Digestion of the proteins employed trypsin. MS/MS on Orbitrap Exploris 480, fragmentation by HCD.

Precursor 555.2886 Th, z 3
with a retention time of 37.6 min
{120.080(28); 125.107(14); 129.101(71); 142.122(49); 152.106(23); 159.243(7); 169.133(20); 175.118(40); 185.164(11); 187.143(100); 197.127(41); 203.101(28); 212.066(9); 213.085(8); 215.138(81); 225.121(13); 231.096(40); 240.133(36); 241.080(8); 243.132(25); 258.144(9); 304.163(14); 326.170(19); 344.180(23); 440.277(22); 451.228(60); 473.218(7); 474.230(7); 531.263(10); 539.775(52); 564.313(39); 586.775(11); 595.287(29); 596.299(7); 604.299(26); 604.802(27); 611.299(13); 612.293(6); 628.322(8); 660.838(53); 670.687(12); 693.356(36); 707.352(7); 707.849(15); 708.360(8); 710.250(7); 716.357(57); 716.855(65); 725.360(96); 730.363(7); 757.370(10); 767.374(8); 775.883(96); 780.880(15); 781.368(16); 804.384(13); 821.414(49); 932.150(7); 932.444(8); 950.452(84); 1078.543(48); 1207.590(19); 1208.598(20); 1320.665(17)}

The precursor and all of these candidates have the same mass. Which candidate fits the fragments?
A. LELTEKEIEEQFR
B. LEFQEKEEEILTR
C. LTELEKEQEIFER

Option C. b and y ions that find a matching peak: 9 for A, 3 for B and 17 for C.

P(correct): 99%
Assigned peaks: 175.118 (y1 +R), 304.163 (y2 +E), 451.228 (y3 +F), 564.313 (y4 +I), 693.356 (y5 +E), 821.414 (y6 +Q), 950.452 (y7 +E), 1078.543 (y8 +K), 539.775 (y8^2), 1207.590 (y9 +E), 604.299 (y9^2), 1320.665 (y10 +L), 660.838 (y10^2), 725.360 (y11^2 +E), 775.883 (y12^2 +T), 215.138 (b2 +LT), 344.180 (b3 +E), 804.384 (y6-NH3), 932.444 (y7-H2O), 531.263 (y8-NH3^2), 595.287 (y9-H2O^2), 716.357 (y11-H2O^2), 716.855 (y11-NH3^2), 767.374 (y12-NH3^2), 197.127 (b2-H2O), 326.170 (b3-H2O), 187.143 (a2), 203.101 (internal-TE-CO), 213.085 (internal-TE-H2O), 225.121 (internal-EL-H2O), 231.096 (internal-TE), 240.133 (internal-EK-H2O), 243.132 (internal-EL), 258.144 (internal-EK), 473.218 (internal-TELE), 120.080 (imm F), 604.802 (y9^2+i), 1208.598 (y9+i)